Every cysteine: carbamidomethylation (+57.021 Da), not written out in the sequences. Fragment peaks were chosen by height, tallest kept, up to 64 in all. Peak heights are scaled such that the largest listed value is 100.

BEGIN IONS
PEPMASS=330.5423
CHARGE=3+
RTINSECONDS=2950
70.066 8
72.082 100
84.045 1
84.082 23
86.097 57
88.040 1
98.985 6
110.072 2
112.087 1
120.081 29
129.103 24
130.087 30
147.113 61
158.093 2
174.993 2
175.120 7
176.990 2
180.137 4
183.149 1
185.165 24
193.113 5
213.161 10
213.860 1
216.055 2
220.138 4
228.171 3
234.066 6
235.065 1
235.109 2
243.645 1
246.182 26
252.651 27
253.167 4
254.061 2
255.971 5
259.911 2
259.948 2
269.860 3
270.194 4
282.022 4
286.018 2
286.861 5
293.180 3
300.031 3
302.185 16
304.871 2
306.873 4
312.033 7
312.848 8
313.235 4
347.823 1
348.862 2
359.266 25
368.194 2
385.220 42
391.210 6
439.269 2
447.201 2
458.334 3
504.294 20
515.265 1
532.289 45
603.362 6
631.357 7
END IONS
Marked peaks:
| m/z | ion |
|---|---|
| 147.113 | y1 +K |
| 246.182 | y2 +V |
| 359.266 | y3 +L |
| 180.137 | y3(2+) |
| 458.334 | y4 +V |
| 270.194 | b2 +LR |
| 385.220 | b3 +D |
| 193.113 | b3(2+) |
| 532.289 | b4 +F |
| 631.357 | b5 +V |
| 129.103 | y1-H2O |
| 130.087 | y1-NH3 |
| 228.171 | y2-H2O |
| 253.167 | b2-NH3 |
| 368.194 | b3-NH3 |
| 515.265 | b4-NH3 |
| 504.294 | a4 |
| 603.362 | a5 |
| 185.165 | internal VL-CO |
| 213.161 | internal VL |
| 72.082 | Imm-V |
| 84.082 | Imm-K-NH3 |
| 86.097 | Imm-L/I |
| 88.040 | Imm-D |
| 112.087 | Imm-R-NH3 |
| 120.081 | Imm-F |
Proposed sequence: LRDFVLVK
Confidence: very high, 99%
Modified residues: none
Formula: C47H80N12O11
Monoisotopic mass: 988.6070 Da
Error: -1.9 ppm
Explained intensity: 78%
Backbone bonds with an ion: 6 of 7
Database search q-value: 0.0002
Protein: Histone acetyltransferase type B catalytic subunit (HAT1, O14929)
Position in protein: 285-292
Precursor neutral mass: 988.605 Da

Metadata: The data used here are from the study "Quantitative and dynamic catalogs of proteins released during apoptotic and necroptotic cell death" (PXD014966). Sampled organism(s): Homo sapiens. Conditions of this sample: time: 1 h; method: label-free. The digestion used trypsin. Precursor fragmentation: HCD.